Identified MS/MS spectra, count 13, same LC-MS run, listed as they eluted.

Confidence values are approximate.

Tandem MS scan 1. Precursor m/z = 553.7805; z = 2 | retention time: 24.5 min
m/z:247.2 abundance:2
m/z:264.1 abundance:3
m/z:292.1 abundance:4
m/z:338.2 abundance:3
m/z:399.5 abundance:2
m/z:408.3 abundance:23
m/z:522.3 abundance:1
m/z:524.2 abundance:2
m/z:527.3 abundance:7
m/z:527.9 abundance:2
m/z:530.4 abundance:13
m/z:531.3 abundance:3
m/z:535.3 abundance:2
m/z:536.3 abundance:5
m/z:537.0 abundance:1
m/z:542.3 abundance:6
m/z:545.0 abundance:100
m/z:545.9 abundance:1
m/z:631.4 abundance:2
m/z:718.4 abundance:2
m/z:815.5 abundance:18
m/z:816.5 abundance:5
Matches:
#1 QYPSTPSAQK, probability 90%
Fragment matches: {"545.0": "prec-H2O(2+)", "408.3": "y8(2+)", "815.5": "y8", "530.4": "y5", "816.5": "y8+i", "292.1": "b2", "264.1": "a2", "531.3": "y5+i"}

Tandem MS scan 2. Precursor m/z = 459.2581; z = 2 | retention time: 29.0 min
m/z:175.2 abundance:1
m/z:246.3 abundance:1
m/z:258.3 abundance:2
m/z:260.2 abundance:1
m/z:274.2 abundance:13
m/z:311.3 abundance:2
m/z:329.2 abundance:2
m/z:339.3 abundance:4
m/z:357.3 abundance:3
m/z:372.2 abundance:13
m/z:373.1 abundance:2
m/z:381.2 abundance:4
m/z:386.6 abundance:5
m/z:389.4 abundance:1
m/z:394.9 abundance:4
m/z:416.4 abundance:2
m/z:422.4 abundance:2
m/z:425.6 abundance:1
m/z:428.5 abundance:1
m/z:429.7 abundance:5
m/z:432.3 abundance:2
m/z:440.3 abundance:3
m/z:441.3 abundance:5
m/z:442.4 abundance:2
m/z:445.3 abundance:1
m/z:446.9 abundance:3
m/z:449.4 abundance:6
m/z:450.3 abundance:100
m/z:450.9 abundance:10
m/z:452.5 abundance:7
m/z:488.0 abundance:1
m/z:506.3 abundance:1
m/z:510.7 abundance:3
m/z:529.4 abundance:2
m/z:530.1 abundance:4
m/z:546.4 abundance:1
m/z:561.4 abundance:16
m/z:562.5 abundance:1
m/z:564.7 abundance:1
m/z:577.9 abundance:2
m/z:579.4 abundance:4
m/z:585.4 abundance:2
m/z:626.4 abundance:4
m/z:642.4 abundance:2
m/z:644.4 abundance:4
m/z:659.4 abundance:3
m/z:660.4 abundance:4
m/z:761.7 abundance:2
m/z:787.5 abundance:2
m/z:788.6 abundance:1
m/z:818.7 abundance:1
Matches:
#1 VGTVTADVR, probability 99%
Fragment matches: {"450.3": "prec-H2O(2+)", "561.4": "y5", "274.2": "y2", "372.2": "y3-NH3 or y7-H2O(2+)", "339.3": "b4-H2O", "644.4": "b7", "660.4": "y6", "626.4": "b7-H2O", "440.3": "b5-H2O", "357.3": "b4", "642.4": "y6-H2O", "529.4": "b6", "562.5": "y5+i"}

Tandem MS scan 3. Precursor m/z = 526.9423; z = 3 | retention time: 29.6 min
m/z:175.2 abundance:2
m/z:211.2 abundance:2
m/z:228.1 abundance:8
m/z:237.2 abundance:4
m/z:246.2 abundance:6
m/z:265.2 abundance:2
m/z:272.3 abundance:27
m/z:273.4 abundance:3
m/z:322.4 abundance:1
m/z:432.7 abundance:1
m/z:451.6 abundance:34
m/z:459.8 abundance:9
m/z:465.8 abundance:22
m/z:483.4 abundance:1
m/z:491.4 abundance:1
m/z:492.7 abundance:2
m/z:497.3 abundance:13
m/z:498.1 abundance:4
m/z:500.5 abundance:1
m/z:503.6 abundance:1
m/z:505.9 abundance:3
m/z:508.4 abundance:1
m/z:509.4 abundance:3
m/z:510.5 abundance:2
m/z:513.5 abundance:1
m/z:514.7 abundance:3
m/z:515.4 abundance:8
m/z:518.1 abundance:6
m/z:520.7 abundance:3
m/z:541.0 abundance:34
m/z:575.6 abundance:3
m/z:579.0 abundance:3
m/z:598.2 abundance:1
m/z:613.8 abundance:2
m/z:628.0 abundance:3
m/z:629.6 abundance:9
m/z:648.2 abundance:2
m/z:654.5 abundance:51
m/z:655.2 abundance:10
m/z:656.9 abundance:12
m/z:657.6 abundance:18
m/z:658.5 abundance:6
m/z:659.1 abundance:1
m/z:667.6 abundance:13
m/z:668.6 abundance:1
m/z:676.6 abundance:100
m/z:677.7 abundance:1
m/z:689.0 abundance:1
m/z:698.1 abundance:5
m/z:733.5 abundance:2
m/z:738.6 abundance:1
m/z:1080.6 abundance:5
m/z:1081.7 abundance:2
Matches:
#1 INPPRDSQGVQDPR, probability 99%
Fragment matches: {"676.6": "y12(2+)", "654.5": "b12(2+)", "451.6": "y12(3+)", "272.3": "y2", "497.3": "y4-H2O", "667.6": "y12-H2O(2+)", "515.4": "y4", "228.1": "b2", "628.0": "y11(2+)"}

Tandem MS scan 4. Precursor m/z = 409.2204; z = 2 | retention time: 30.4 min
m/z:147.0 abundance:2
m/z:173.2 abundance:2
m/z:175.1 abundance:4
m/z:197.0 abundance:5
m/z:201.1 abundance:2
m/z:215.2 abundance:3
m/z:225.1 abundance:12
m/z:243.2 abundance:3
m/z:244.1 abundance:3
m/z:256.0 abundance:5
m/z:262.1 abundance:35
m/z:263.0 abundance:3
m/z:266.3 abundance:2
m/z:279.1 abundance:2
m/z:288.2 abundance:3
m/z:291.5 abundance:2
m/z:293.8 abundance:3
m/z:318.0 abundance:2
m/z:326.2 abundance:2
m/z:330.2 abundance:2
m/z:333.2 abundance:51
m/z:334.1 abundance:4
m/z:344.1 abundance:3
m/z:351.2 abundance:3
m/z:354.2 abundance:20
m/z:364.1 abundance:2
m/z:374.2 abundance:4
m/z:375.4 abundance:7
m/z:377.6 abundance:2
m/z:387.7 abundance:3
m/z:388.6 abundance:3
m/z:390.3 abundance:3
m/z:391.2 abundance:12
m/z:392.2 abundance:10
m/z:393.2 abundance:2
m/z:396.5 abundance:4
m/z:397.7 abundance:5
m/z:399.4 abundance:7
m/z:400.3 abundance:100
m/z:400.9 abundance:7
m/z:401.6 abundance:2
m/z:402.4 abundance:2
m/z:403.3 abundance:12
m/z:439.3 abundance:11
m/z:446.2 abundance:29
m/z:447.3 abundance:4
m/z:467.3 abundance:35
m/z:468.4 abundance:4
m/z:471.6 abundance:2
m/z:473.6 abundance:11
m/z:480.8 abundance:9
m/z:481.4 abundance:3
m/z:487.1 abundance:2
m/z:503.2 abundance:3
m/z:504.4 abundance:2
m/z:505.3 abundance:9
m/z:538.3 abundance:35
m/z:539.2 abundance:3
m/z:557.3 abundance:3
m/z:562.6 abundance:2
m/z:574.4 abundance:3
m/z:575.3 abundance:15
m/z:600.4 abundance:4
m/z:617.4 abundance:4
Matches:
#1 EIELADK, probability 99%
Fragment matches: {"400.3": "prec-H2O(2+)", "333.2": "y3", "538.3": "b5-H2O", "467.3": "b4-H2O", "262.1": "y2", "446.2": "y4", "354.2": "b3-H2O", "575.3": "y5", "225.1": "b2-H2O", "447.3": "y4+i", "468.4": "b4-H2O+i", "539.2": "b5-H2O+i", "243.2": "b2", "557.3": "y5-H2O", "147.0": "y1"}

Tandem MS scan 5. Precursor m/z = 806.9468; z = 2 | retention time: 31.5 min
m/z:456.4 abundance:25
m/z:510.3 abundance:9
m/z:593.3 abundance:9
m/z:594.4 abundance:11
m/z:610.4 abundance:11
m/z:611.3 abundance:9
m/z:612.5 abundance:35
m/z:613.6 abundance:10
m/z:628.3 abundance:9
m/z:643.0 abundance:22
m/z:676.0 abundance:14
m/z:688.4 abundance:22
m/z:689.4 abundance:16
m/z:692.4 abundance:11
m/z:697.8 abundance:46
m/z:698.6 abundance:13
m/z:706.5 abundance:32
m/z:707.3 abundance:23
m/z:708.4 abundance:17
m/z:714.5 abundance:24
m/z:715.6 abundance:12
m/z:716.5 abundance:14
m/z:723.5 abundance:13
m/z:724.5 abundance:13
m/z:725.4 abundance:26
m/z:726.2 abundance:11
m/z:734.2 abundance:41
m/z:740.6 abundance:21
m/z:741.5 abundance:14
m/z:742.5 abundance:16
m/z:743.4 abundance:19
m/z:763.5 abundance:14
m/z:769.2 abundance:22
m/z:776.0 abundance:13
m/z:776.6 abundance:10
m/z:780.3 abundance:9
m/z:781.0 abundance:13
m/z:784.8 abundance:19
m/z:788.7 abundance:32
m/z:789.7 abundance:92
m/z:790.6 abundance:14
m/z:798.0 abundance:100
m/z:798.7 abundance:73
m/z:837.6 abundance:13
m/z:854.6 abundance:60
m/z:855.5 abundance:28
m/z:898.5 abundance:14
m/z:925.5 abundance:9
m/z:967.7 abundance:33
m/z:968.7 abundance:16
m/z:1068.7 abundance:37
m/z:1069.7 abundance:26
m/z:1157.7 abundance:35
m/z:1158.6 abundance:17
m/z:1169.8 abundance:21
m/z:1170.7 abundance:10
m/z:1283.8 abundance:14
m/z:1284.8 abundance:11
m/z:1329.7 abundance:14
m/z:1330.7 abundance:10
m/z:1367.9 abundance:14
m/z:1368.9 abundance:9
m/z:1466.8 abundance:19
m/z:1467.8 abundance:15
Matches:
#1 SNQNTTLNQRPIVK, probability 99%
Fragment matches: {"798.0": "prec-H2O(2+)", "854.6": "y7", "734.2": "b13(2+)", "1068.7": "y9", "1157.7": "b10", "612.5": "y5", "967.7": "y8", "706.5": "y12(2+)", "855.5": "y7+i", "1069.7": "y9+i", "456.4": "y4", "740.6": "y6", "1169.8": "y10", "1466.8": "b13", "1158.6": "b10+i", "968.7": "y8+i", "1467.8": "b13+i", "763.5": "y13(2+)", "1283.8": "y11", "723.5": "y6-NH3", "837.6": "y7-NH3", "594.4": "y5-H2O", "1284.8": "y11+i", "613.6": "y5+i", "1170.7": "y10+i", "628.3": "b6-H2O"}

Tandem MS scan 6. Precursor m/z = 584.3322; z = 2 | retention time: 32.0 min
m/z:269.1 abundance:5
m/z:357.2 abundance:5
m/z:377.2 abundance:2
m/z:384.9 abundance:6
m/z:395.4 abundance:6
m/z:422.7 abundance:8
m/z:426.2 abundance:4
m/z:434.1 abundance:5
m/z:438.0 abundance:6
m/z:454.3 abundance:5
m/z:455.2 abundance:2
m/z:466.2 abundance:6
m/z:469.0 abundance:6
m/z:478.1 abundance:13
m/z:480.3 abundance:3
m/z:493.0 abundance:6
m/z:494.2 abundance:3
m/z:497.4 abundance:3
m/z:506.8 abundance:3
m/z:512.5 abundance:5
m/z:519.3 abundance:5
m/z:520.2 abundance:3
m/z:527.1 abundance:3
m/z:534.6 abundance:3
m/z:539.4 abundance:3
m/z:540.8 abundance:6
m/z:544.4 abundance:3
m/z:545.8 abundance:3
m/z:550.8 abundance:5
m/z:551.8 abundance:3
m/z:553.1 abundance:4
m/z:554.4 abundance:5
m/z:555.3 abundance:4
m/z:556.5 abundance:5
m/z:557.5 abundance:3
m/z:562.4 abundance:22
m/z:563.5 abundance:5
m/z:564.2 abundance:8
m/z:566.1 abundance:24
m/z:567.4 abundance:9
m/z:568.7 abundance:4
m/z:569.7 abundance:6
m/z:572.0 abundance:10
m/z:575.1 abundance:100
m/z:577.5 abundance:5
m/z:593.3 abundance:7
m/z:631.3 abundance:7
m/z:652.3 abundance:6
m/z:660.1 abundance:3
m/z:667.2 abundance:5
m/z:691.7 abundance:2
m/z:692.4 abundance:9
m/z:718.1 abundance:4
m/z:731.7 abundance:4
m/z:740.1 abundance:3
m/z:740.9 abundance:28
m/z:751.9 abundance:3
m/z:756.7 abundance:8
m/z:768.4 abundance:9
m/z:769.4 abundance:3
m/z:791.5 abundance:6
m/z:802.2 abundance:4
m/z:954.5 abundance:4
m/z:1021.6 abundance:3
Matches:
#1 RHLADVVTEK, probability 90%
Fragment matches: {"478.1": "b4", "692.4": "b6", "593.3": "b5", "791.5": "b7", "1021.6": "b9", "377.2": "y3"}

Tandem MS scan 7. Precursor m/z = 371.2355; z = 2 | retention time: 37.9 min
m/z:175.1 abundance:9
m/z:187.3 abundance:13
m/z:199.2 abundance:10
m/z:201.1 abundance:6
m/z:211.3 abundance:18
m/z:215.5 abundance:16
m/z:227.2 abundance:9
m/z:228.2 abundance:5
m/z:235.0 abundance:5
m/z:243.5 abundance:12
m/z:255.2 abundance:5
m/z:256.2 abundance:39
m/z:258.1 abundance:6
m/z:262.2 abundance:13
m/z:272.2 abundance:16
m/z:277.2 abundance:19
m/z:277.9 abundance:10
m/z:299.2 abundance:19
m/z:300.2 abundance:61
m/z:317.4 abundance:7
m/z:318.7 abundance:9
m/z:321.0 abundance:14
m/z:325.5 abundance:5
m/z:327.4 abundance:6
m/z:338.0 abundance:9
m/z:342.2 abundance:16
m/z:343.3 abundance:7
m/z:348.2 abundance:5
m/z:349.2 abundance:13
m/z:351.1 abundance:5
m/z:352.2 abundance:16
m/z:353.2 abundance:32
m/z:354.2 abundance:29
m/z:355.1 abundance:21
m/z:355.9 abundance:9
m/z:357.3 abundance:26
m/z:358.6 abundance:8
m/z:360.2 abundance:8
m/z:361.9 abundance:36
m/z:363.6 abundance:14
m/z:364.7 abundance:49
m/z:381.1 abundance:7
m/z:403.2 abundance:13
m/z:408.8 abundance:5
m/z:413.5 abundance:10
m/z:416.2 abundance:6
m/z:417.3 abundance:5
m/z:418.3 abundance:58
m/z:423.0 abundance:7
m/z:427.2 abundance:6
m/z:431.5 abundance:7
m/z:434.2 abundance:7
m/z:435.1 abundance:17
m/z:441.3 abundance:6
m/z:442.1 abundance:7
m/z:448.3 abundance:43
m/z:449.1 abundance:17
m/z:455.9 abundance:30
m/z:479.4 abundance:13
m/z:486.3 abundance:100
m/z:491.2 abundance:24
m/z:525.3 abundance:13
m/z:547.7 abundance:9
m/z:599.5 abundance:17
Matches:
#1 AALPTLR, probability 85%
Fragment matches: {"486.3": "y4", "300.2": "y5(2+)", "256.2": "b3", "361.9": "prec-H2O(2+)", "353.2": "b4", "599.5": "y5", "175.1": "y1"}

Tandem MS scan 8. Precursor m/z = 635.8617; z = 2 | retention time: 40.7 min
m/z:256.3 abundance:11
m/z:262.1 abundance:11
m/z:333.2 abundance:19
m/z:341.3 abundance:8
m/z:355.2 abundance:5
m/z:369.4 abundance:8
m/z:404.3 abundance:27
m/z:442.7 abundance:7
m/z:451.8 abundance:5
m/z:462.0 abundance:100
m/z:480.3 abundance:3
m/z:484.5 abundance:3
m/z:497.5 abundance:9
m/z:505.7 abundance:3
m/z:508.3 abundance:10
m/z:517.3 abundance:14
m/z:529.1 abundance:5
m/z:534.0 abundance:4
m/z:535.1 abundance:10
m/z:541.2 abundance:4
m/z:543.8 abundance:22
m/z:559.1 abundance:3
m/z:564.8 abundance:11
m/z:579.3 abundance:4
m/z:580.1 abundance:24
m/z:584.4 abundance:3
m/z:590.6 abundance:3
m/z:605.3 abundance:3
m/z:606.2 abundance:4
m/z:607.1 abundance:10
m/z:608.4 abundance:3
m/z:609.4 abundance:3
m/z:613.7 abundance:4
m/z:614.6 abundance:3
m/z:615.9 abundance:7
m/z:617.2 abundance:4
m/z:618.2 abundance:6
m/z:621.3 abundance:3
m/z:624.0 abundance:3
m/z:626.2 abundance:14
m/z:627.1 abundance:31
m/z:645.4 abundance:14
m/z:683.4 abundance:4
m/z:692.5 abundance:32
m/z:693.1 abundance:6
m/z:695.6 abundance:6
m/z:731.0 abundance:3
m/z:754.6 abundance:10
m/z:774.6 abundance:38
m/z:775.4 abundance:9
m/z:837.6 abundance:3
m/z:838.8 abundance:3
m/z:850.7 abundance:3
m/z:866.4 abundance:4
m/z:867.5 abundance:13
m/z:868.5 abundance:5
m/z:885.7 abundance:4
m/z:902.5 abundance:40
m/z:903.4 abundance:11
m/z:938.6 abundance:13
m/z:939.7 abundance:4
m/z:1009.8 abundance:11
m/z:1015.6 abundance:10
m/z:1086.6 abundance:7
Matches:
#1 LAALQEQLAASR, probability 99%
Fragment matches: {"902.5": "y8", "774.6": "y7", "627.1": "prec-H2O(2+)", "404.3": "y4", "543.8": "y10(2+)", "333.2": "y3", "645.4": "y6", "517.3": "y5", "938.6": "b9", "867.5": "b8", "903.4": "y8+i", "256.3": "b3", "262.1": "y2", "754.6": "b7", "1015.6": "y9", "508.3": "y9(2+)", "497.5": "b5", "775.4": "y7+i", "341.3": "a4", "369.4": "b4", "1086.6": "y10", "868.5": "b8+i", "451.8": "y8(2+)", "579.3": "y11(2+)", "939.7": "b9+i", "480.3": "b5-NH3"}

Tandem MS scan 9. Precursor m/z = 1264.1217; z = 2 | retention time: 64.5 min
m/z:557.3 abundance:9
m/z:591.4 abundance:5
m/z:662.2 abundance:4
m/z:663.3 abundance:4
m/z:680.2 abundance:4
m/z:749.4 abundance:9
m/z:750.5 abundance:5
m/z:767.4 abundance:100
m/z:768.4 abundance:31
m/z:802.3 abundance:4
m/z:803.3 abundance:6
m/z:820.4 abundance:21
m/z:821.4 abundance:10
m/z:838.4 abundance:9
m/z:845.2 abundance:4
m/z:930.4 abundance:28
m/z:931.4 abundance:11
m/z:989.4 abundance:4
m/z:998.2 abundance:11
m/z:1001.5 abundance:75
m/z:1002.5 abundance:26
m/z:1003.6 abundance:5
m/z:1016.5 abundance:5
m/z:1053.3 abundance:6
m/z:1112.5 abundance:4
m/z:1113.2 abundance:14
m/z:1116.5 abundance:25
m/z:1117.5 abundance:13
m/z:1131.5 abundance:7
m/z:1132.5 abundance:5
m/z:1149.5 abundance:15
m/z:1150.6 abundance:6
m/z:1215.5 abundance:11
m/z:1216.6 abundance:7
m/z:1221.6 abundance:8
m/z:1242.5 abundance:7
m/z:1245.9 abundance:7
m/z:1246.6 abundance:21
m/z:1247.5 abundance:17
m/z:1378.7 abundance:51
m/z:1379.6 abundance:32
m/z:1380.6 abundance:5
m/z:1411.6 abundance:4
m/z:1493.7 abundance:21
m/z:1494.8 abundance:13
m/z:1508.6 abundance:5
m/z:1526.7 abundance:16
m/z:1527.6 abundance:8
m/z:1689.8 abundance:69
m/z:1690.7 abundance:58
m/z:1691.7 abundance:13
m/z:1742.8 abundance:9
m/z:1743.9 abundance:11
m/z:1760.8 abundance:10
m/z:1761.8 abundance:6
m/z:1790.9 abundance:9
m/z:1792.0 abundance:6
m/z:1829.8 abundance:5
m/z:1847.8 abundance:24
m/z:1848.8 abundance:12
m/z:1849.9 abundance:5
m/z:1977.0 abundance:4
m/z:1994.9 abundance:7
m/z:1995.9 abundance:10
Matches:
#1 FGVTQFGTPVDYVDAYPLGHSTR, probability 99%
Fragment matches: {"767.4": "y7", "1001.5": "y9", "1689.8": "y15", "1690.7": "y15+i", "1378.7": "y12", "1379.6": "y12+i", "768.4": "y7+i", "930.4": "y8", "1002.5": "y9+i", "1116.5": "y10", "1847.8": "y17", "820.4": "b8-H2O", "1493.7": "y13", "1526.7": "b14", "1149.5": "b11", "1494.8": "y13+i", "1117.5": "y10+i", "1848.8": "y17+i", "1215.5": "y11", "998.2": "y18(2+)", "931.4": "y8+i", "1760.8": "b16", "1995.9": "y18+i", "557.3": "y5", "749.4": "y7-H2O", "1790.9": "y16", "1742.8": "b16-H2O", "838.4": "b8", "1527.6": "b14+i", "1131.5": "b11-H2O", "1994.9": "y18", "1216.6": "y11+i", "1761.8": "b16+i", "1792.0": "y16+i", "1150.6": "b11+i", "1508.6": "b14-H2O", "1016.5": "b10-H2O", "750.5": "y7-H2O+i", "662.2": "b6-H2O", "680.2": "b6", "1977.0": "y18-H2O", "1411.6": "b13", "1112.5": "y20(2+)"}

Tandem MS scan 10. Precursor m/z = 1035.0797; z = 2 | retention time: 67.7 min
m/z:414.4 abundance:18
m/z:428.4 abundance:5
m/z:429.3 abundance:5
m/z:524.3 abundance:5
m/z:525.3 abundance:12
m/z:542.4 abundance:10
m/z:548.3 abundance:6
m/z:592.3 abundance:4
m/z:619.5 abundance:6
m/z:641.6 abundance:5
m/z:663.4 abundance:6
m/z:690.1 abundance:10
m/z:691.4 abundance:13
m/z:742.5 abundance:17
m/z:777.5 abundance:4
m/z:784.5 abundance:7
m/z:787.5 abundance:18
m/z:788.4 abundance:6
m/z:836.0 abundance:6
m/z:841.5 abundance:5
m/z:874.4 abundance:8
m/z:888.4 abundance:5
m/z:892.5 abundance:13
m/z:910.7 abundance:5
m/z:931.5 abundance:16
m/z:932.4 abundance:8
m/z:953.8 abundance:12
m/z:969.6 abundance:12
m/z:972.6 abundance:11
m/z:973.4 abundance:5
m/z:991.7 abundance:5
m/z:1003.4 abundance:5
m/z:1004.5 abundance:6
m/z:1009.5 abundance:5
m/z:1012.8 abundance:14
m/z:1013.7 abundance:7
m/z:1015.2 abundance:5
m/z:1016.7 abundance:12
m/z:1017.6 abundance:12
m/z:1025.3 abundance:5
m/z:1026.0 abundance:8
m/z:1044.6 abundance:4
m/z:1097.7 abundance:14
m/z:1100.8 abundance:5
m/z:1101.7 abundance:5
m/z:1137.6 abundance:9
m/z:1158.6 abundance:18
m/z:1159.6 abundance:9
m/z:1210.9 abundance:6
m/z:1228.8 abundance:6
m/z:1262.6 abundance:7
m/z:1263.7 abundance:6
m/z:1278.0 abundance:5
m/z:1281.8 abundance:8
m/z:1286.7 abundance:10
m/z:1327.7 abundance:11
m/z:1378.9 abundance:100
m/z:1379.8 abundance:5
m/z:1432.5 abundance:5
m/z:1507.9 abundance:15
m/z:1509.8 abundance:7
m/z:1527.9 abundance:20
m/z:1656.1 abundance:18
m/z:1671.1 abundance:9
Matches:
#1 VWLYEPALQQVTVQPLGK, probability 99%
Fragment matches: {"1378.9": "y13", "1527.9": "b13", "414.4": "y4", "742.5": "y7", "1507.9": "y14", "1097.7": "y10", "691.4": "b5", "892.5": "y16(2+)", "525.3": "y5-NH3", "969.6": "y9", "1327.7": "b11", "972.6": "b8", "690.1": "y13(2+)", "542.4": "y5", "1671.1": "y15", "1026.0": "prec-H2O(2+)", "1281.8": "y12", "1509.8": "b13-H2O", "788.4": "b6", "663.4": "a5", "1210.9": "y11", "1228.8": "b10", "836.0": "y15(2+)", "524.3": "y5-H2O", "1379.8": "y13+i"}

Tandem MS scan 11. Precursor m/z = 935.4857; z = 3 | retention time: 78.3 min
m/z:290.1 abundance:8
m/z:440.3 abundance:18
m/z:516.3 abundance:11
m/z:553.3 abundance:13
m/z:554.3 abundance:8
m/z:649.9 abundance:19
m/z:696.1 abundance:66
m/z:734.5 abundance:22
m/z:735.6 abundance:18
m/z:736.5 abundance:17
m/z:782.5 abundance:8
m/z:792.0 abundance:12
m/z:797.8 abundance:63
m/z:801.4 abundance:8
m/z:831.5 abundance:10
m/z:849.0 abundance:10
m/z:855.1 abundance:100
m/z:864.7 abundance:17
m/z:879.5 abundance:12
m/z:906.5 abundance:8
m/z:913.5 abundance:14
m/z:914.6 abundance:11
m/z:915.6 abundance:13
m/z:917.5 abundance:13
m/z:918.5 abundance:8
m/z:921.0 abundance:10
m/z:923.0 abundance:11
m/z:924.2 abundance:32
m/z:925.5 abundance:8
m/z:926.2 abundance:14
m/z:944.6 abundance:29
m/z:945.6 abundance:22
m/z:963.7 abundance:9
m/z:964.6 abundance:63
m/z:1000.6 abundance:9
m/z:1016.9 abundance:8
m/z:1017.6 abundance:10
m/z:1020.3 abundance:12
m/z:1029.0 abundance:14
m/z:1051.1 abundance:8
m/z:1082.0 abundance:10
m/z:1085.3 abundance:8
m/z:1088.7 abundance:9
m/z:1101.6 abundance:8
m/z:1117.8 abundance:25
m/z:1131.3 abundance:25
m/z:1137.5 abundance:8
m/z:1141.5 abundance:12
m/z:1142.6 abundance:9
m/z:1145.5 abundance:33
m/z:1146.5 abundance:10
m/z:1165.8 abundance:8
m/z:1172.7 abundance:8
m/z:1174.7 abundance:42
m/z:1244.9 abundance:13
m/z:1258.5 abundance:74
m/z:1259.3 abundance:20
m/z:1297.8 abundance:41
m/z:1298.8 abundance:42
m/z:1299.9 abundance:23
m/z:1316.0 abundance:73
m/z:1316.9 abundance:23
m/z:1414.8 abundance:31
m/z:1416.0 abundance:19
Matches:
#1 LEGDRASTLGWIDLLRESYIPEDR, probability 90%
Fragment matches: {"855.1": "y22(3+)", "1258.5": "b22(2+)", "1316.0": "b23(2+)", "696.1": "y11(2+)", "797.8": "y20(3+)", "1145.5": "b20(2+)", "1414.8": "b13", "1117.8": "y19(2+)", "1416.0": "b13+i", "440.3": "y7(2+)", "553.3": "b5-H2O", "879.5": "y7", "516.3": "y4", "1082.0": "y18(2+)", "963.7": "b17(2+)", "1000.6": "b10", "1088.7": "b19(2+)", "925.5": "b9-H2O", "290.1": "y2"}

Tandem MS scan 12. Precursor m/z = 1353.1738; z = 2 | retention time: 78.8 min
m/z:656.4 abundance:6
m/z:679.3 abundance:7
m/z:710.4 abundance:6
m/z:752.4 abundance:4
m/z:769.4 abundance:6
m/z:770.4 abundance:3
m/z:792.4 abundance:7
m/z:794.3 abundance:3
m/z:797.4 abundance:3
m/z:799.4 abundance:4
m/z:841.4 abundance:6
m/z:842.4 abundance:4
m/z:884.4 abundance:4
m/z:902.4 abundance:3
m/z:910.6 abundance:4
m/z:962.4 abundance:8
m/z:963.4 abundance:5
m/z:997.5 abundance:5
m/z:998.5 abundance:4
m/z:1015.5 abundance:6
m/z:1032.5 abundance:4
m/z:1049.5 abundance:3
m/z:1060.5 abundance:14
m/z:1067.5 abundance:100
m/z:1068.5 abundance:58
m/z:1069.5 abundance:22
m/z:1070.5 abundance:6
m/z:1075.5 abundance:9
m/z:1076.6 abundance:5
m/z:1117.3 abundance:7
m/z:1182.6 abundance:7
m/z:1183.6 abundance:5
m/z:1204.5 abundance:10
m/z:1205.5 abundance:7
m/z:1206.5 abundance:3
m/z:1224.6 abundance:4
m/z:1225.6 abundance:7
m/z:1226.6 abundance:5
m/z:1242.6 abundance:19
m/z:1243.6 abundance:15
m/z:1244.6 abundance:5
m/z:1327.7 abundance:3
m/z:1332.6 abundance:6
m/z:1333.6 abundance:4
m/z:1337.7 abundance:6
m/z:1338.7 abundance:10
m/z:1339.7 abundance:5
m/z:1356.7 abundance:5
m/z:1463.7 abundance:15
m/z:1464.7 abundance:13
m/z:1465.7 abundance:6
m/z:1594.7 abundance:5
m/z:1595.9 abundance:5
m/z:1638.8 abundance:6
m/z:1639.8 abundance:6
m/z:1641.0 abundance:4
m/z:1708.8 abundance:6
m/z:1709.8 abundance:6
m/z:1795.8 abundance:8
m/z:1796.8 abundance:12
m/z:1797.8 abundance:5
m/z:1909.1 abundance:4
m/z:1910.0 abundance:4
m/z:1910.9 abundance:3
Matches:
#1 FYYLPILSNMIPADPEMSAYIEK, probability 90%
Fragment matches: {"1067.5": "y9", "1068.5": "y9+i", "1242.6": "b10", "1463.7": "y13", "1243.6": "b10+i", "1464.7": "y13+i", "1338.7": "b11-NH3", "1795.8": "y16", "1225.6": "b10-NH3", "1182.6": "y10", "1332.6": "y12-H2O", "656.4": "a5", "1638.8": "b14", "841.4": "y7", "1639.8": "b14+i", "710.4": "y6", "1337.7": "b11-H2O", "769.4": "a6", "1709.8": "y15+i", "1708.8": "y15", "997.5": "b8", "1226.6": "b10-NH3+i", "1183.6": "y10+i", "1339.7": "b11-NH3+i", "1594.7": "y14", "910.6": "b7", "1910.0": "y17+i", "1224.6": "b10-H2O", "842.4": "y7+i", "1909.1": "y17", "998.5": "b8+i", "797.4": "b6", "1049.5": "y9-H2O", "1327.7": "a11"}

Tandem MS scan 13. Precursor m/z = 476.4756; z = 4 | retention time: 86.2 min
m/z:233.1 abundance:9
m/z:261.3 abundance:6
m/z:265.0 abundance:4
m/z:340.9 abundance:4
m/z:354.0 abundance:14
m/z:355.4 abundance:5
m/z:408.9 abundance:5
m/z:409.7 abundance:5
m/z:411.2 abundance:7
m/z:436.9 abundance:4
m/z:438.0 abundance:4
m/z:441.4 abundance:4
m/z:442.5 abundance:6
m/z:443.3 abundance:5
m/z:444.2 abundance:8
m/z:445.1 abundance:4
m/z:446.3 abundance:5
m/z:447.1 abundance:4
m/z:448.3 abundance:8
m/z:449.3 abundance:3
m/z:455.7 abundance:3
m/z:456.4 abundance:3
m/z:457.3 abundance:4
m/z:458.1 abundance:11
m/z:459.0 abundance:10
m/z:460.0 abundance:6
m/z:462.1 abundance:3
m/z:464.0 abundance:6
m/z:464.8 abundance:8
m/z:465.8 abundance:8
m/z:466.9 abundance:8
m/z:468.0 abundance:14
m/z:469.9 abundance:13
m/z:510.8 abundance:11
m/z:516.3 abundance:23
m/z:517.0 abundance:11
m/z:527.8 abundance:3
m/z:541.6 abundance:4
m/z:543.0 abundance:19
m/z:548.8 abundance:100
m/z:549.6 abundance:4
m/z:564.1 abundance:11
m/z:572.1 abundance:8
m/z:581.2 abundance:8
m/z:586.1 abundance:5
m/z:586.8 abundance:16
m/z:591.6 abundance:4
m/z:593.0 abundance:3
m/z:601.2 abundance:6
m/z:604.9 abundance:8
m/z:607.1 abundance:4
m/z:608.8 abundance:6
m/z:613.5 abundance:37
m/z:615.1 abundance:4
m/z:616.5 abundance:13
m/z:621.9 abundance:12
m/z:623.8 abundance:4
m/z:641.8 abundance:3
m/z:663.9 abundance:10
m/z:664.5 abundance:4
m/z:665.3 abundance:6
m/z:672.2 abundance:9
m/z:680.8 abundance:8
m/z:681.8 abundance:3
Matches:
#1 NDDVVEAEFEEVHDKK, probability 98%
Fragment matches: {"516.3": "y8(2+)", "616.5": "y10(2+)", "672.2": "b6", "581.2": "y9(2+)", "444.2": "b4"}

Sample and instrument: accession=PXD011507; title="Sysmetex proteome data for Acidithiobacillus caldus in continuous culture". The sample originates from Acidithiobacillus caldus. Reference proteome of the acidophilic sulfur-oxidising bacterium Acidithiobacillus caldus grown axenically in continuous culture, part of a biomining project studying planktonic and biofilm cells of single and mixed acidophile cultures on chalcopyrite. Experimental condition: strain: DSM 8584; genome: GCF_000175575.2; setting: axenic continuous culture, 38 °C; medium: Mackintosh basal salt medium with 5 mM potassium tetrathionate, pH 2.0. The protein sample was treated with trypsin for digestion. Instrument and fragmentation method: LTQ Orbitrap Elite, CID. Low-resolution MS/MS; allow 0.5 m/z on fragment masses.